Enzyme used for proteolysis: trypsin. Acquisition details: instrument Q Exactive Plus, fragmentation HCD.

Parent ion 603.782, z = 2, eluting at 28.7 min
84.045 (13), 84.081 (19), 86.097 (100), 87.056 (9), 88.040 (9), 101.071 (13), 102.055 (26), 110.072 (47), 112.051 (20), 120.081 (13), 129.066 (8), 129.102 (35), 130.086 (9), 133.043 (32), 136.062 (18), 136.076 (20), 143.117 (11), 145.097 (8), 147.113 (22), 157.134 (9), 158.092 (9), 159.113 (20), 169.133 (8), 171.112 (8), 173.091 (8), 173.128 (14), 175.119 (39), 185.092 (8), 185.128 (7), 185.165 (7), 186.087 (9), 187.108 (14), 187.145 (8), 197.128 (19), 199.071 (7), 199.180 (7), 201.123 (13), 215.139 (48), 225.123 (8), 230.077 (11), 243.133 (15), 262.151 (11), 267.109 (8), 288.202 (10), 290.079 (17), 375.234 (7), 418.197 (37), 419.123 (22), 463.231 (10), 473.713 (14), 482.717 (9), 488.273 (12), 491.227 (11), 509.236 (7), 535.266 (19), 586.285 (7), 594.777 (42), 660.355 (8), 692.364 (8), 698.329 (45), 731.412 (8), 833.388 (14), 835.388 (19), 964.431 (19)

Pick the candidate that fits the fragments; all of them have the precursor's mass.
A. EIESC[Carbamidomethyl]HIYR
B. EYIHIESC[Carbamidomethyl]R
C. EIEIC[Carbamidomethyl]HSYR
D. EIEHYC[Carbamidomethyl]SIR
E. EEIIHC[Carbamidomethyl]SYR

D. b and y ions matched in the spectrum: 6 for A, 1 for B, 6 for C, 11 for D and 3 for E.

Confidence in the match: very strong
Explained peaks:
86.097  L/I immonium
215.139  a(2)
110.072  H immonium
698.329  y(5)
594.777  prec-18^2+
175.119  y(1)
418.197  y(6)^2+
133.043  C(cam) immonium
102.055  a(1)
136.076  Y immonium
835.388  y(6)
964.431  y(7)
535.266  y(4)
243.133  b(2)
173.128  internal-SI-28
473.713  y(7)-18^2+
201.123  internal-SI
84.045  E-18 immonium
491.227  b(4)-18
288.202  y(2)
158.092  y(1)-17
482.717  y(7)^2+
267.109  internal-EH
225.123  b(2)-18
509.236  b(4)
375.234  y(3)